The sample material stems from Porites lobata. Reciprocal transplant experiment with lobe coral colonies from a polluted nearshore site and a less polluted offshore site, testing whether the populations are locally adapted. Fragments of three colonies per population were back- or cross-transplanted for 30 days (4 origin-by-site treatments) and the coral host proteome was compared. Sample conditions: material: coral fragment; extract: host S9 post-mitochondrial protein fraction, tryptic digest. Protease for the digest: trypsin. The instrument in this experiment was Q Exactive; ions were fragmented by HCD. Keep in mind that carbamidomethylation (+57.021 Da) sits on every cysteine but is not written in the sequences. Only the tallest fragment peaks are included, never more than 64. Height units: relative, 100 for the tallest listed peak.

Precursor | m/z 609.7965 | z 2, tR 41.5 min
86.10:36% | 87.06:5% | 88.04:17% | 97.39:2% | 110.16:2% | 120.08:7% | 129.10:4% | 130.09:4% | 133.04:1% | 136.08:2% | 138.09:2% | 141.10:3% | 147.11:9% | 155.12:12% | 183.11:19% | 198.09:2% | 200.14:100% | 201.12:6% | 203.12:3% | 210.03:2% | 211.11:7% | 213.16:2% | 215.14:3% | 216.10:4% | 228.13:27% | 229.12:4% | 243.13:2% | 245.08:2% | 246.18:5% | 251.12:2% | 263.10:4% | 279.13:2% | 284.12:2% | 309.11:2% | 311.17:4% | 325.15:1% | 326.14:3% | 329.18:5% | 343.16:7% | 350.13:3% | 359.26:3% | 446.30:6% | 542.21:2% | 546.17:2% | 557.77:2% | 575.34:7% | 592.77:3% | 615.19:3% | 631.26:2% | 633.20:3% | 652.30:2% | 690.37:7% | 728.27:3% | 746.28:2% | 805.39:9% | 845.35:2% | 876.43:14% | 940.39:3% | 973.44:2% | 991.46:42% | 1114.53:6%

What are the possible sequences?
NLDADDESLVK
Assignment confidence: 0.99

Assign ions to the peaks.
immonium L/I: 86.10
a(1)+: 87.06
immonium D: 88.04
y(1)-H2O+: 129.10
y(1)-NH3+: 130.09
y(1)+: 147.11
SL-H2O internal: 183.11
a(2)+: 200.14
SL internal: 201.12
b(2)-NH3+: 211.11
LV internal: 213.16
b(2)+: 228.13
LD internal: 229.12
DE internal: 245.08
y(2)+: 246.18
b(3)-H2O+: 325.15
b(3)-NH3+: 326.14
b(3)+: 343.16
y(3)+: 359.26
y(4)+: 446.30
y(5)+: 575.34
y(6)+: 690.37
y(7)+: 805.39
y(8)+: 876.43
y(9)-H2O+: 973.44
y(9)+: 991.46

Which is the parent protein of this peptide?
Rho GDP dissociation inhibitor (PLOB_00012321, A0ABN8R0Z6), residues 35 to 45.

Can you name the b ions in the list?
b2 and b3.